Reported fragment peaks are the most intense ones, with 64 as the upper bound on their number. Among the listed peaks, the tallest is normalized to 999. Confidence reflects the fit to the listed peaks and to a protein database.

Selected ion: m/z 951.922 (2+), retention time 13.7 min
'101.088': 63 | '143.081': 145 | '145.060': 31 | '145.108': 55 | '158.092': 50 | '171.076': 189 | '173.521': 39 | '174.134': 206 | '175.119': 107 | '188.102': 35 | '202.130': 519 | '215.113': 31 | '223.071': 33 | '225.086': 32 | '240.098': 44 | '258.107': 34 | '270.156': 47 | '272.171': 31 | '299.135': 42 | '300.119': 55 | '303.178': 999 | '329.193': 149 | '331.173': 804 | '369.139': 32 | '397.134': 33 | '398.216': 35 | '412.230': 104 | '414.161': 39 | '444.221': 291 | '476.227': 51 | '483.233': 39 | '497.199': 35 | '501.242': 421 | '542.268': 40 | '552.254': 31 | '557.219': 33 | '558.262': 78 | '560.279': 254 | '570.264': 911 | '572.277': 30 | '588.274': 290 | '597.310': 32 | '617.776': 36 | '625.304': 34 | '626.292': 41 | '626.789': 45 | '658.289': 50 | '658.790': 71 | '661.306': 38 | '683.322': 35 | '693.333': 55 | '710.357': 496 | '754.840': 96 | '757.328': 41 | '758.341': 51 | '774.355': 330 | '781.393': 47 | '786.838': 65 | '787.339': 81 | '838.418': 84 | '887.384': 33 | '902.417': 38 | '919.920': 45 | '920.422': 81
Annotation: y1 +R 175.119 | y2 +P 272.171 | y3 +G 329.193 | y4 +M[+15.9949] 476.227 | y6 +GQ 661.306 | y7 +P[+15.9949] 774.355 | y9 +GA 902.417 | y13²⁺ 658.289 | y16²⁺ +P[+15.9949]GS 786.838 | b1 +[+144.1021]-G 202.130 | b2 +E 331.173 | b3 +P[+15.9949] 444.221 | b4 +G 501.242 | b5 +S 588.274 | b7 +P[+15.9949]G 758.341 | b8 +E 887.384 | y1-NH3 158.092 | y4-CH4SO 412.230 | y6-CH4SO 597.310 | y7-CH4SO 710.357 | y7-NH3 757.328 | y8-CH4SO 781.393 | y9-CH4SO 838.418 | y13-CH4SO²⁺ 626.292 | y16-CH4SO²⁺ 754.840 | b4-H2O 483.233 | b5-H2O 570.264 | a1 174.134 | a2 303.178 | a5 560.279 | precursor-CH4SO²⁺ 919.920 | P[+15.9949]G-CO internal 143.081 | GS internal 145.060 | P[+15.9949]G internal 171.076 | P[+15.9949]GS-H2O internal 240.098 | P[+15.9949]GS internal 258.107 | P[+15.9949]GQ internal 299.135 | EP[+15.9949]G internal 300.119 | P[+15.9949]GEN internal 414.161 | P[+15.9949]GSP[+15.9949]GE internal 557.219 | whole tag 145.108 | y13-CH4SO²⁺ 13C 626.789 | y13²⁺ 13C 658.790 | y16²⁺ 13C 787.339 | precursor-CH4SO²⁺ 13C 920.422
Peptide matches:
1. [+144.1021]-GEP[+15.9949]GSP[+15.9949]GENGAP[+15.9949]GQM[+15.9949]GPR [medium]

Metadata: The biological source of the sample is Homo sapiens. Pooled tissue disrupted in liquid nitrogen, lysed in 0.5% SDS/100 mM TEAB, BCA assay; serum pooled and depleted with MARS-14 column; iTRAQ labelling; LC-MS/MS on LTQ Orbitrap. Experimental condition: material: brain vessel tissue; groups in itraq mix: control and three intracranial aneurysm subgroups (pooled). Protease used: trypsin. Which instrument and fragmentation? LTQ Orbitrap and HCD.